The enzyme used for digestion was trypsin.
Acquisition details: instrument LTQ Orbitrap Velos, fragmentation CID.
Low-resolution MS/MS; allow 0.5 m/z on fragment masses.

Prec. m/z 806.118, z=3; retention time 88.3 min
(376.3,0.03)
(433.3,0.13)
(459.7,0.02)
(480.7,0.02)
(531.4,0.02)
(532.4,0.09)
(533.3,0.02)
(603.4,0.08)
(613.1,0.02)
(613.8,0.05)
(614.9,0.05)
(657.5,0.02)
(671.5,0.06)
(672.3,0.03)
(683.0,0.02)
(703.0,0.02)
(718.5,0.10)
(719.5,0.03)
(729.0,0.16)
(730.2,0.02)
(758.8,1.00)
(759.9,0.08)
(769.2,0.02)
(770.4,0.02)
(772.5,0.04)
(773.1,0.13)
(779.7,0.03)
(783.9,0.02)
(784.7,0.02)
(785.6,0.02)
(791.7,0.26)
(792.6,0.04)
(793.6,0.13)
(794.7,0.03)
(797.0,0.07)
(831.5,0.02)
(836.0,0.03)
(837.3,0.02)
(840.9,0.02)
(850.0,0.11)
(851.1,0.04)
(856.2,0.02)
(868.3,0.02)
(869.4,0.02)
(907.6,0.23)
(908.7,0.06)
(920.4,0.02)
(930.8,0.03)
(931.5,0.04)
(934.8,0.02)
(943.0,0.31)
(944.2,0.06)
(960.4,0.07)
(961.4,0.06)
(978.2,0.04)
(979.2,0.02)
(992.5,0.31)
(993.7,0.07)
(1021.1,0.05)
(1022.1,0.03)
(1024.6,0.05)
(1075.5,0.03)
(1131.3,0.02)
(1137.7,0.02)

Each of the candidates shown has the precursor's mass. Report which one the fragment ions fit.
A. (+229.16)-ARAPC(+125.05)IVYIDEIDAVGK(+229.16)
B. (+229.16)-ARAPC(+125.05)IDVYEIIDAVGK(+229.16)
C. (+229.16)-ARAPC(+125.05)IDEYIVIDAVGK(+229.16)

(+229.16)-ARAPC(+125.05)IVYIDEIDAVGK(+229.16), listed as A.

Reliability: secure, 99%
Marked peaks: 376.3: y1, 433.3: y2, 532.4: y3, 533.3: y3 13C, 603.4: y4, 671.5: b9++, 718.5: y5, 719.5: y5 13C, 729.0: b10++, 793.6: b11++, 831.5: y6, 850.0: b12++, 907.6: b13++, 943.0: b14++, 992.5: b15++, 1021.1: b16++